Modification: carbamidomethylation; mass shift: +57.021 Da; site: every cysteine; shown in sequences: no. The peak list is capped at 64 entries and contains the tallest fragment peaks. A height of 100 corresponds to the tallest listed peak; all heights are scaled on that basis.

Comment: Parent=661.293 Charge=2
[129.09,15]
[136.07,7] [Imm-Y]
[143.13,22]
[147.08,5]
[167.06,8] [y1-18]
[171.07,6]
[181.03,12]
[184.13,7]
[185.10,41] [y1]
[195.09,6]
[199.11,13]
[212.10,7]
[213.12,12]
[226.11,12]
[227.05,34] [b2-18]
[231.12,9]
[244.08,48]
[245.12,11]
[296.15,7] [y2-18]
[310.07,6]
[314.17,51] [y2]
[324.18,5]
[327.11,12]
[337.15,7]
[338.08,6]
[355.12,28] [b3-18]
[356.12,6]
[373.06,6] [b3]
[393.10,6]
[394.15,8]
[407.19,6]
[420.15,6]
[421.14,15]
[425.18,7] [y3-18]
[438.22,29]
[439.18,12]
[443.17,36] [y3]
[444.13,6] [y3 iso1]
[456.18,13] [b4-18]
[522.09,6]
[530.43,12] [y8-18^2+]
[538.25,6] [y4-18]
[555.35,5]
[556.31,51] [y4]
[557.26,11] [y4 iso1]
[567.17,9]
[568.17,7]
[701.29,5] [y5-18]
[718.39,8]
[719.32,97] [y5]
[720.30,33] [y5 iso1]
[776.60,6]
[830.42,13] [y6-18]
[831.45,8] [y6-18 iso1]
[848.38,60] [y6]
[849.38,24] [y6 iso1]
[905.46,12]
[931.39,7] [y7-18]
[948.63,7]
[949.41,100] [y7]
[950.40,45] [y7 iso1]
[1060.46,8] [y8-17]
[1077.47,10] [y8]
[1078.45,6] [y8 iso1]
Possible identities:
  EDQTEYLEER[Label:13C(6)15N(4)] - very high
Molecular formula: C48[13C]6H82N10[15N]4O24
Calculated mass: 1320.5709 Da
Bond coverage: 8 of 9
Residues the ladder does not order: E1-D2

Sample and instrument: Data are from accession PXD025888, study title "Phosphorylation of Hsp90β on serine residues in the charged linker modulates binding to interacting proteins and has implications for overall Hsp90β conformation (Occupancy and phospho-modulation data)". Material from Homo sapiens was analysed. Instrument used: Orbitrap Fusion. Expect fragment mass errors of up to 0.5 m/z.